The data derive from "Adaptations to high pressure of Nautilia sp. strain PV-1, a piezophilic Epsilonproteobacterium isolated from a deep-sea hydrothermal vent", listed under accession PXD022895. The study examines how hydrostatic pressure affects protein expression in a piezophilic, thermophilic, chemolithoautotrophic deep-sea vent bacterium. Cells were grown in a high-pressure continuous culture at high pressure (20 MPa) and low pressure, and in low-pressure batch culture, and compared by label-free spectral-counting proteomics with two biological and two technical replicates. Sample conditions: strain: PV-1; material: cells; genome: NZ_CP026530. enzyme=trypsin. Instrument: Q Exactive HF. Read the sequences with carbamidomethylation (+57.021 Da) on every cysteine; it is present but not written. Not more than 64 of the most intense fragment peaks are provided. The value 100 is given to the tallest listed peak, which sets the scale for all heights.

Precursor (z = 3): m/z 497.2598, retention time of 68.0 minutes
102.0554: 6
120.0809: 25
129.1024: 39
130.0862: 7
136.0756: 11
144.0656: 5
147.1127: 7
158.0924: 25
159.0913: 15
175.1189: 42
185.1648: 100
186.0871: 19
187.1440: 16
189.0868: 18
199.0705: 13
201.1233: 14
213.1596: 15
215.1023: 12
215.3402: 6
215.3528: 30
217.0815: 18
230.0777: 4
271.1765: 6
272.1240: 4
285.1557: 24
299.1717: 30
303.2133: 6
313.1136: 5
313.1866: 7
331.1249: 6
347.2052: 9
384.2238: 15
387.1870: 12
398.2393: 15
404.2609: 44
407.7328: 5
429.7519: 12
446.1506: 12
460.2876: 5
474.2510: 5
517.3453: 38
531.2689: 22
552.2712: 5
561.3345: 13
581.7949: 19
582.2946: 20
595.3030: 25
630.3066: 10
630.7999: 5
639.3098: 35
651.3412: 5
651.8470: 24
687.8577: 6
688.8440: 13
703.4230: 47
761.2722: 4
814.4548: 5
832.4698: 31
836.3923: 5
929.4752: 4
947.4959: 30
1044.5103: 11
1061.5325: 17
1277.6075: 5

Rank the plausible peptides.
IVDTNDEWITKR - confident, 99%

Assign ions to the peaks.
y1 (175.12) | y2 (303.21) | y3 (404.26) | y4 (517.35) | y5 (703.42) | y6 (832.47) | y7 (947.50) | y7²⁺ (474.25) | y8 (1061.53) | y8²⁺ (531.27) | y9²⁺ (581.79) | y10 (1277.61) | y10²⁺ (639.31) | y11²⁺ (688.84) | b2 (213.16) | y1-NH3 (158.09) | y6-H2O (814.45) | y6-H2O²⁺ (407.73) | y7-H2O (929.48) | y8-NH3 (1044.51) | y10-H2O²⁺ (630.31) | y10-NH3²⁺ (630.80) | a2 (185.16) | int DT-CO (189.09) | int DT-H2O (199.07) | int VD (215.10) | int DT (217.08) | int ND (230.08) | int DTN-H2O (313.11) | int DTN (331.12) | int DTND (446.15) | imm E (102.06) | imm W (159.09) | y9²⁺ isotope (582.29)

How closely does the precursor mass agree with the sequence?
The calculated value is m/z 497.2597, and the resulting error is +0.2 ppm.

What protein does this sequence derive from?
Beta-ketoacyl-[acyl-carrier-protein] synthase III (fabH, B9L887, Nautilia profundicola), residues 25 to 36.